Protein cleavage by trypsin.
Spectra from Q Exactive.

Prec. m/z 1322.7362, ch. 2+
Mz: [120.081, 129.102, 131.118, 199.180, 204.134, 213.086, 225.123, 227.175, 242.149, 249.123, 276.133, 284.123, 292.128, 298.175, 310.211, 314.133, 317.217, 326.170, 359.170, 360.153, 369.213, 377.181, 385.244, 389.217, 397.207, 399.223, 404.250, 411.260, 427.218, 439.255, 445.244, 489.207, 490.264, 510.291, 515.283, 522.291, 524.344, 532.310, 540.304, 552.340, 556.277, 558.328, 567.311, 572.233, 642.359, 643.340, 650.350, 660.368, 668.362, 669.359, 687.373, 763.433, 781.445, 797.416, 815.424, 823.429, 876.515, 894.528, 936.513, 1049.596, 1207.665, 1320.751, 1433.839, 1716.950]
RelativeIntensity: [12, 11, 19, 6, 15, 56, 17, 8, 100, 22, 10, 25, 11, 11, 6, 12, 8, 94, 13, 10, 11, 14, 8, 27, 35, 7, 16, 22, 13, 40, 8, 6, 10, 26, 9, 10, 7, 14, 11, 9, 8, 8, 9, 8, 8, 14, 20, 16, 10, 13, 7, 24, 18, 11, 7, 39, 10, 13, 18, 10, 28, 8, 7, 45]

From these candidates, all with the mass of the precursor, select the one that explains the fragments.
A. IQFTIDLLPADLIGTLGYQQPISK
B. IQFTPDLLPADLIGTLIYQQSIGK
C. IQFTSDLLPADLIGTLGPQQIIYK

Chosen: B (IQFTPDLLPADLIGTLIYQQSIGK). Match counts for b and y ions: 3 for A, 16 for B and 3 for C.

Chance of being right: 99%
Ion assignments:
  120.081 imm. F
  129.102 y1-H2O
  204.134 y2
  225.123 b2-NH3
  242.149 b2
  284.123 int(PAD)
  314.133 int(TPD)
  317.217 y3
  326.170 int(PDL)
  359.170 int(QFT-H2O)
  377.181 int(QFT)
  385.244 int(LIGT)
  389.217 b3
  397.207 int(LPAD)
  399.223 int(DLIG)
  404.250 y4
  427.218 int(TPDL)
  439.255 int(PDLL)
  490.264 b4
  510.291 int(PADLI)
  515.283 y5-NH3
  532.310 y5
  567.311 int(PADLIG)
  642.359 y6-H2O
  643.340 y6-NH3
  660.368 y6
  797.416 b7-H2O
  815.424 b7
  823.429 y7
  936.513 y8
  1049.596 y9
  1207.665 y11
  1320.751 y12
  1433.839 y13
  1716.950 y16